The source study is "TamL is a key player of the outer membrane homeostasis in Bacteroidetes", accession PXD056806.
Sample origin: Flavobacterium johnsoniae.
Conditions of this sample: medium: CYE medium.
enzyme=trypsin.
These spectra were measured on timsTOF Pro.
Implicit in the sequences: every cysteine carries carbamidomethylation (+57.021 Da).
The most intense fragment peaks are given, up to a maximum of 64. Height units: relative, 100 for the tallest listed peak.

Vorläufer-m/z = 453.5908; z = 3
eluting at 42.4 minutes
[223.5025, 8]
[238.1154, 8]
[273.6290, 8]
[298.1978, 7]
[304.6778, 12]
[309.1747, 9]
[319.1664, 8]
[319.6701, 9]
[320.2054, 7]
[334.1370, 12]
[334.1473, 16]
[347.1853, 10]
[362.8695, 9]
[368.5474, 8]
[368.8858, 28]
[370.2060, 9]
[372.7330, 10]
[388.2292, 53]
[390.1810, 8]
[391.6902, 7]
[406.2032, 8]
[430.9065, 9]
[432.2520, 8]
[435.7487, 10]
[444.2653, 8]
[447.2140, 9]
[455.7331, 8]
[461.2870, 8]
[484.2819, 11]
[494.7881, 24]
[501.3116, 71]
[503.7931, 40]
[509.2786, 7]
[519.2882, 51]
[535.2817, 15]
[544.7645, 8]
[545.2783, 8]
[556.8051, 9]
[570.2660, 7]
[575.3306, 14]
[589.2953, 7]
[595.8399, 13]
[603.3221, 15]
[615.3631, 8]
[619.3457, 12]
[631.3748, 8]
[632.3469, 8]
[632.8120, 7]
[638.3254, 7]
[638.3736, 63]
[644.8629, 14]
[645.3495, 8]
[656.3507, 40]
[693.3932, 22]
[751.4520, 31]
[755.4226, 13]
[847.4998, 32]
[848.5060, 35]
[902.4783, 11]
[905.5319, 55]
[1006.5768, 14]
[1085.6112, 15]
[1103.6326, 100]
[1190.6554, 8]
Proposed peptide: APSPTGPLHIGGVR [secure, 99%]
Modified residues: none; Monoisotopic mass: 1357.7466 Da; Mass error: +2.9 ppm; Matched intensity: 52%; From protein: Glutamate--tRNA ligase (gltX, A5FL73); Position in protein: 10-23; Organism: Flavobacterium johnsoniae; Observed mass: 1357.751 Da; Cleavage: one end was not made by the enzyme; Order not shown by the fragments: A1-P2, G11-R14
Assignments: {"1103.6326": "y11", "501.3116": "y5", "638.3736": "y6", "905.5319": "y9", "388.2292": "y4", "503.7931": "y10++", "848.5060": "y8", "751.4520": "y7", "494.7881": "y10-H2O++", "603.3221": "int(PTGPLH)", "1085.6112": "y11-H2O", "1006.5768": "y10", "575.3306": "int(PLHIGG)", "595.8399": "y12++", "484.2819": "y5-NH3", "238.1154": "b3-H2O", "1190.6554": "y12", "368.5474": "y11+++", "461.2870": "int(PLHI)"}